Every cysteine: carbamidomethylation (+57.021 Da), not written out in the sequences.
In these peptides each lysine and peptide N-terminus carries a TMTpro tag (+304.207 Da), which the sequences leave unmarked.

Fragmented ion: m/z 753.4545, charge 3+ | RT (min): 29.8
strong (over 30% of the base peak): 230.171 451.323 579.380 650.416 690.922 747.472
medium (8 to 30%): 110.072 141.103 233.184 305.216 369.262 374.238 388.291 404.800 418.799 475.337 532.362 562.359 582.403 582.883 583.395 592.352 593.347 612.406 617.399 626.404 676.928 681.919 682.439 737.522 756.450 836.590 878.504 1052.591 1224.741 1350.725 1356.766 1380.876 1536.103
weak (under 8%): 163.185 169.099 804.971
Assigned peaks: 747.472: y4, 690.922: b7^2+, 451.323: y1, 579.380: y2, 650.416: y3, 418.799: b2^2+, 626.404: b6^2+, 305.216: cleaved tag, 737.522: b1, 532.362: b4^2+, 369.262: b1^2+, 681.919: b7-18^2+, 617.399: b6-18^2+, 878.504: y5, 756.450: b8^2+, 582.883: b5^2+, 836.590: b2, 562.359: y2-17, 475.337: b3^2+, 374.238: y4^2+, 141.103: internal PA-28, 804.971: b9^2+, 169.099: internal PA
ID: KVINTSEMPAQK, very high, 99%
Formula: C81[13C]21H175N19[15N]6O28S
Theoretical neutral mass: 2257.3286 Da
Intensity explained: 69%
Bond coverage: 11 of 11
Taxon: Mus musculus

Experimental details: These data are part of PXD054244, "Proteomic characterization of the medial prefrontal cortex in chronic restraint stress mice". The sample derives from Mus musculus. The sample: material: medial prefrontal cortex. The digestion used trypsin. Measured on Orbitrap Fusion Lumos.